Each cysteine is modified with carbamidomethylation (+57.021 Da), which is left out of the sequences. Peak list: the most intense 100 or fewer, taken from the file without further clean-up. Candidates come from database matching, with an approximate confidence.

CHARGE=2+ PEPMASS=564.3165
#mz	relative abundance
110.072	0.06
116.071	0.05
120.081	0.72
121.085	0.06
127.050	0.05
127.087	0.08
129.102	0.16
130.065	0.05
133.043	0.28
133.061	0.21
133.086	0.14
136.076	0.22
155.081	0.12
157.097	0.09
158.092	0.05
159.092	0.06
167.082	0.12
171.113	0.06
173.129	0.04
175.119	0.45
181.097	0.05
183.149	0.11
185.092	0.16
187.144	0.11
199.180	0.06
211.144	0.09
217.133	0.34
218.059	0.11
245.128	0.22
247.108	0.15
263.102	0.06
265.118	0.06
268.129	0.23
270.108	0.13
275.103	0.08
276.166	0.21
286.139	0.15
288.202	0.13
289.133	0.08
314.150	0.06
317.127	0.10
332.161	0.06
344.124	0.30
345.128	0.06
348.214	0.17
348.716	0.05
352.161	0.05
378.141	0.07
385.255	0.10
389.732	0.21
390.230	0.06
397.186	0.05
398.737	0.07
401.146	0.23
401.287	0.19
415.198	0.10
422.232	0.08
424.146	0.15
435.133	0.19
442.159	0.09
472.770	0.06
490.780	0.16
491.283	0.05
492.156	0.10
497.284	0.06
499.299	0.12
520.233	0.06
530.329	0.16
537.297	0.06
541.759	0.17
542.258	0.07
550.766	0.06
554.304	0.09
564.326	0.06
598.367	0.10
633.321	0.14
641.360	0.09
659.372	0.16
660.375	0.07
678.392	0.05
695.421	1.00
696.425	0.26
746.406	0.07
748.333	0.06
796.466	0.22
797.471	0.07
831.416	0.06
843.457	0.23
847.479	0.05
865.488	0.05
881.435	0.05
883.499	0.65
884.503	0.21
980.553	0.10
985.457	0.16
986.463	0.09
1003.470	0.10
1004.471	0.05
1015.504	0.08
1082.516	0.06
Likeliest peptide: FPSTPVNPLR (very high, 99%)
Modified residues: none; Calculated mass: 1126.6135 Da; Mass error: +4.4 ppm; Source protein: Maltase-glucoamylase (MGAM, O43451); Protein's organism: Homo sapiens; Precursor neutral mass: 1126.618 Da; Order not fixed by the main ion series: none
Annotation: 695.421 = y6, 120.081 = imm. F, 883.499 = y8, 175.119 = y1, 217.133 = a2, 696.425 = y6 isotope, 268.129 = PST-H2O internal, 796.466 = y7, 245.128 = b2, 884.503 = y8 isotope, 389.732 = y7-H2O²⁺, 348.214 = y6²⁺, 490.780 = y9²⁺, 185.092 = PS internal, 286.139 = PST internal, 288.202 = y2, 167.082 = PS-H2O internal, 499.299 = y4, 183.149 = PL-CO internal, 385.255 = y3, 415.198 = b4-H2O, 980.553 = y9, 598.367 = y5, 157.097 = PS-CO internal, 211.144 = PL internal, 797.471 = y7 isotope, 398.737 = y7²⁺, 314.150 = b3-H2O, 121.085 = imm. F isotope, 390.230 = y7-H2O²⁺ isotope, 332.161 = b3, 158.092 = y1-NH3, 491.283 = y9²⁺ isotope, 865.488 = y8-H2O, 678.392 = y6-NH3, 348.716 = y6²⁺ isotope

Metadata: Derived from Homo sapiens. The sample: material: urine; clinical group: healthy; extract: protein fraction (ultrafiltration retentate, digested); fraction: fraction 3-5; method: LC-MS/MS, Q Exactive. Tandem mass spectra were obtained by HCD.